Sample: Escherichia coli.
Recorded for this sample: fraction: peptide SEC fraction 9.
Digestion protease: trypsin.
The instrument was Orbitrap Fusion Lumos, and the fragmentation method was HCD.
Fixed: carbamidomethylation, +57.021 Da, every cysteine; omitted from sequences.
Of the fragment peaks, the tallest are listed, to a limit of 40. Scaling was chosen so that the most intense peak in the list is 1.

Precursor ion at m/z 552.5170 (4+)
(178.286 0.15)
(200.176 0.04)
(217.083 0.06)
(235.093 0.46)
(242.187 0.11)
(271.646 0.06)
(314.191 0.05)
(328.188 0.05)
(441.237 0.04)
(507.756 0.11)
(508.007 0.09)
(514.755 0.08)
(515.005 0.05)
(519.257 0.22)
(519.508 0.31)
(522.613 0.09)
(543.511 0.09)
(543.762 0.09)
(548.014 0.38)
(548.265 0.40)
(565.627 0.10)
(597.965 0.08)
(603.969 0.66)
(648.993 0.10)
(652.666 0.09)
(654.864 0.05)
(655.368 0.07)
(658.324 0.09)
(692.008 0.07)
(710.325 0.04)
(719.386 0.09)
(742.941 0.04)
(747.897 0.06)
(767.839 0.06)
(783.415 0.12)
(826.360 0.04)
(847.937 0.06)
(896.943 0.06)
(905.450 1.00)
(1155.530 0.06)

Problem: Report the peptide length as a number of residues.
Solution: The peptide is 20 residues long.

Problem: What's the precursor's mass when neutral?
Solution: 2206.039 Da = 4 × (m/z − 1.00728).

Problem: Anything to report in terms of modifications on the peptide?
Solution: No, nothing to report.

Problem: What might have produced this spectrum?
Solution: RFHTLSGGKPQVEGAEDYTD (0.99)

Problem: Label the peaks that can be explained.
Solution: y2-H2O+ = 217.083 | y2+ = 235.093 | b4++ = 271.646 | b5++ = 328.188 | b3+ = 441.237 | b15+++ = 522.613 | prec-H2O++++ = 548.014 | prec-NH3++++ = 548.265 | b16+++ = 565.627 | b17+++ = 603.969 | b12++ = 654.864 | b5+ = 655.368 | b18+++ = 658.324 | b19+++ = 692.008 | b13++ = 719.386 | b14++ = 747.897 | y15-H2O++ = 767.839 | b15++ = 783.415 | b16++ = 847.937 | b17-NH3++ = 896.943 | b17++ = 905.450

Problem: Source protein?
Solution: Macrodomain Ori protein (maoP, P0ADN4), residues 90 to 109.